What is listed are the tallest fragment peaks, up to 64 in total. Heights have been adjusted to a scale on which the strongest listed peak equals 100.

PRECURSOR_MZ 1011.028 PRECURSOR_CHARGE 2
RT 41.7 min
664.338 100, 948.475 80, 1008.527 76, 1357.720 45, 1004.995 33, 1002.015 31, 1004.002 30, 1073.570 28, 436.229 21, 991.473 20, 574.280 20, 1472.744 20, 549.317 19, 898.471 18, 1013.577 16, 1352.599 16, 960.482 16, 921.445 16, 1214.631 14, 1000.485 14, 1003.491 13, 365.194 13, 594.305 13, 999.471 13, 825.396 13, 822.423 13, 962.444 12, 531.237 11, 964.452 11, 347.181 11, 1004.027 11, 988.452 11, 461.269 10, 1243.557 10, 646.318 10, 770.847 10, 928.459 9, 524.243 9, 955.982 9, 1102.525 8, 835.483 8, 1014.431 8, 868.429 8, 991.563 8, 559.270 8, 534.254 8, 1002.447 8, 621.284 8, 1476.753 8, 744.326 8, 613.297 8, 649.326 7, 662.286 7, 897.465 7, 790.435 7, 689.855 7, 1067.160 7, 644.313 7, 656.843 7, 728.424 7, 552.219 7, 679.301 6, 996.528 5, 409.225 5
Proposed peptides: {"NIHALDPQAIPTTAAMASAK": "very likely"}
Bonds covered: 8 of 19
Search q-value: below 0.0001
Precursor neutral mass: 2020.041 Da
Assignments: y(7) at 649.326, y(10) at 948.475, y(14) at 1357.720, y(15) at 1472.744, y(18)(2+) at 897.465, b(3) at 365.194, b(4) at 436.229, b(5) at 549.317, b(6) at 664.338, b(9) at 960.482, b(10) at 1073.570, b(3)-H2O at 347.181, p-H2O(2+) at 1002.015

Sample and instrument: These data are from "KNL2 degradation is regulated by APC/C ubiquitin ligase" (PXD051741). Source organism: Arabidopsis thaliana. Experimental condition: extract: IgG bead affinity purification, in-gel tryptic digest. The enzyme used for digestion was trypsin. These spectra were measured on maXis.